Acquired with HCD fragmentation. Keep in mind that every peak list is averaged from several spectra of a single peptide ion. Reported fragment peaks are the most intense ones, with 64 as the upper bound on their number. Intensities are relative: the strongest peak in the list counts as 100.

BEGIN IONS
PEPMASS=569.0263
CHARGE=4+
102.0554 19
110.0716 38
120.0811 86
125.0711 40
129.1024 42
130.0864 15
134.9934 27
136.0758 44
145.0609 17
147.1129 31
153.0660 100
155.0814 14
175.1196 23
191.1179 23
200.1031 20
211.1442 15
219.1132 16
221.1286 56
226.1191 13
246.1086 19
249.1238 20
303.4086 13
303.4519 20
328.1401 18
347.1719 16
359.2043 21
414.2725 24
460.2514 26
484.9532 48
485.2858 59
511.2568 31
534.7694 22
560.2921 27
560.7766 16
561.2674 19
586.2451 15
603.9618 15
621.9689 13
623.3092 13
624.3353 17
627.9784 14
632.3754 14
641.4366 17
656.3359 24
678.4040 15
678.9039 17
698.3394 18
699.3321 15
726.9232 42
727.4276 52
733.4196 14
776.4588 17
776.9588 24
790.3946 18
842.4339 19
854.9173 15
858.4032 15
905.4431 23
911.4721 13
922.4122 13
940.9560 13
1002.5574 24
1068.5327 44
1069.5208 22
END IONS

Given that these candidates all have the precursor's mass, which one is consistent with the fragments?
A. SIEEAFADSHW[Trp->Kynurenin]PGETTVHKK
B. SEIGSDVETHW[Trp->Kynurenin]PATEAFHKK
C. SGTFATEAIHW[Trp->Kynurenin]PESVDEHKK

Option C: SGTFATEAIHW[Trp->Kynurenin]PESVDEHKK. The b and y ion matches total 1 for A, 1 for B and 13 for C.

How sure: secure, 99%
Fragment annotation: immonium E 102.0554, immonium H 110.0716, immonium F 120.0811, y1-H2O 129.1024, y1-NH3 130.0864, b2 145.0609, y1 147.1129, b3 246.1086, y9^2 534.7694, y15^3 603.9618, y5 656.3359, y11^2 698.3394, y13^2 790.3946, y7 842.4339, y14^2 854.9173, y15^2 905.4431, b17-H2O^2 922.4122, y16^2 940.9560, y9 1068.5327, y9 iso1 1069.5208